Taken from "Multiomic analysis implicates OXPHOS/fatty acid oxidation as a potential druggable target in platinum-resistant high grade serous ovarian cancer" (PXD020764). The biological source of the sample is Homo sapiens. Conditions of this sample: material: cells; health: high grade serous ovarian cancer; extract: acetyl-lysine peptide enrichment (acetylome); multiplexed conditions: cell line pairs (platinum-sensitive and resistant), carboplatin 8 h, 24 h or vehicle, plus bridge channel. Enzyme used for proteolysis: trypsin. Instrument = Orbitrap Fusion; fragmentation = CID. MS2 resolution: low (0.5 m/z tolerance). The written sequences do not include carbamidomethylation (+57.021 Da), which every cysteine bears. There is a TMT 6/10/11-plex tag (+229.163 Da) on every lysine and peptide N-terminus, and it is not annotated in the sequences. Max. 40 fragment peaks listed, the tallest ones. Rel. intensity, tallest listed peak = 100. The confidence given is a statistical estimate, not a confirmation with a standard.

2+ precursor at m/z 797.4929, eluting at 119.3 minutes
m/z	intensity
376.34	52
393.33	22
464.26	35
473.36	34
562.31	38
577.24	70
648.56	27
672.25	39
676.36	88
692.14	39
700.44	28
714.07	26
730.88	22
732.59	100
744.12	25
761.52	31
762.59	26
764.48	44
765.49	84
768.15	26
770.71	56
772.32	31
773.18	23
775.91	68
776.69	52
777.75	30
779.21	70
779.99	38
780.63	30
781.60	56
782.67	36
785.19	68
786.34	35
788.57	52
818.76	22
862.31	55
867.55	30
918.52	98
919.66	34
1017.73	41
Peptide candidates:
1) YALVWGLSVK (99%)
Formula: C72[13C]8H126N14[15N]2O17
Bond coverage: 7 of 9
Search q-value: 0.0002
Annotation: y1 = 376.34, b1 = 393.33, b2 = 464.26, y3 = 562.31, b3 = 577.24, a4 = 648.56, b4 = 676.36, y5 = 732.59, p-H2O(2+) = 788.57, b5 = 862.31, y6 = 918.52, y6 isotope = 919.66, y7 = 1017.73